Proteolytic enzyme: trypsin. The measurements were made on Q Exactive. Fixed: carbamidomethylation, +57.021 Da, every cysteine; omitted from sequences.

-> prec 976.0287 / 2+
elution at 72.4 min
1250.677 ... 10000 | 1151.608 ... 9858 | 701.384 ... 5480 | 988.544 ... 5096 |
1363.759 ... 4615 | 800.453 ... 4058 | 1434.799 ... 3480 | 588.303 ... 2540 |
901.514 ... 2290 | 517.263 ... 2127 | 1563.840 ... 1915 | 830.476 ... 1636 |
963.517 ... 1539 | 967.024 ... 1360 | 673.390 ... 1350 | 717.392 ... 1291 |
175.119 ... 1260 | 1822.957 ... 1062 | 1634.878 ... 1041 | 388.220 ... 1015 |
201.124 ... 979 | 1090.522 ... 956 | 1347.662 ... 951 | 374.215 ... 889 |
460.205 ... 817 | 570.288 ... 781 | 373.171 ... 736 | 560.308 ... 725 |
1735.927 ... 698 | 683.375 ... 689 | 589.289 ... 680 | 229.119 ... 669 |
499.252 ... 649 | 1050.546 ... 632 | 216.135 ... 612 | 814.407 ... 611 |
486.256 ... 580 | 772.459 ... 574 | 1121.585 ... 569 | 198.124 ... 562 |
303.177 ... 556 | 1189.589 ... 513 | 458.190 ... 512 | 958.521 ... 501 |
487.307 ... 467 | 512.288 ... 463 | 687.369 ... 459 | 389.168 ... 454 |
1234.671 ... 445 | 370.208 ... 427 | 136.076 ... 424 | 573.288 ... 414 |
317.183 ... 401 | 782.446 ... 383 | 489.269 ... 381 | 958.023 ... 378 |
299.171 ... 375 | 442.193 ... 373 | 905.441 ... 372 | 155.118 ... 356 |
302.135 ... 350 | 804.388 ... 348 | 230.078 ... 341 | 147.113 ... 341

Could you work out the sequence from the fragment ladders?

Precursor m/z 976.0287 at 2+ works out to 1950.043 Da neutral mass.

y ladder as read from the C-terminus, with water plus a proton (19.018) as the base:
y1 175.119: +156.101 = R
y2 303.177: +128.058 = Q
y3 374.215: +71.038 = A
y? 717.392: +343.177 = a stretch of undetermined residues
y? 830.476: +113.084 = L/I
y? 901.514: +71.038 = A
y? 988.544: +87.030 = S
y? 1151.608: +163.064 = Y
y? 1250.677: +99.069 = V
y? 1434.799: +184.122 = possibly A + L/I
y? 1563.840: +129.041 = E
y? 1634.878: +71.038 = A
y? 1735.927: +101.049 = T
y? 1822.957: +87.030 = S
How far from the last y ion to MH+? 128.09 = K

Start at 1.007 (a proton) and follow the b series from the N-terminus:
b2 216.135: +215.128 = possibly K + S
b3 317.183: +101.048 = T
b4 388.220: +71.037 = A
b5 517.263: +129.043 = E
b6 588.303: +71.040 = A
b7 701.384: +113.081 = L/I
b8 800.453: +99.069 = V
b9 963.517: +163.064 = Y
b10 1050.546: +87.029 = S
b11 1121.585: +71.039 = A
b12 1234.671: +113.086 = L/I

So far the sequence reads KSTAEALVYSAL<343.177>AQR, with masses in place of the unread parts. Mass does not tell L from I, so L stands for either.

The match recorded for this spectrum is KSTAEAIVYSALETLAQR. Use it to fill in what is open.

ETL accounts for the 343.177 gap (calc. 343.174).
Calculated mass 1950.042 Da; observed 1950.043 Da.

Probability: 99%
Ions assigned: 136.076 = imm. Y; 175.119 = y1+; 198.124 = b2-H2O+; 216.135 = b2+; 299.171 = b3-H2O+; 302.135 = int. TAE; 303.177 = y2+; 317.183 = b3+; 370.208 = b4-H2O+; 373.171 = int. TAEA; 374.215 = y3+; 388.220 = b4+; 389.168 = int. STAE; 489.269 = a5+; 499.252 = b5-H2O+; 517.263 = b5+; 560.308 = a6+; 570.288 = b6-H2O+; 588.303 = b6+; 673.390 = a7+; 683.375 = b7-H2O+; 701.384 = b7+; 717.392 = y6+; 772.459 = a8+; 800.453 = b8+; 830.476 = y7+; 901.514 = y8+; 963.517 = b9+; 967.024 = parent-H2O++; 988.544 = y9+; 1050.546 = b10+; 1121.585 = b11+; 1151.608 = y10+; 1234.671 = b12+; 1250.677 = y11+; 1434.799 = y13+; 1563.840 = y14+; 1634.878 = y15+; 1735.927 = y16+; 1822.957 = y17+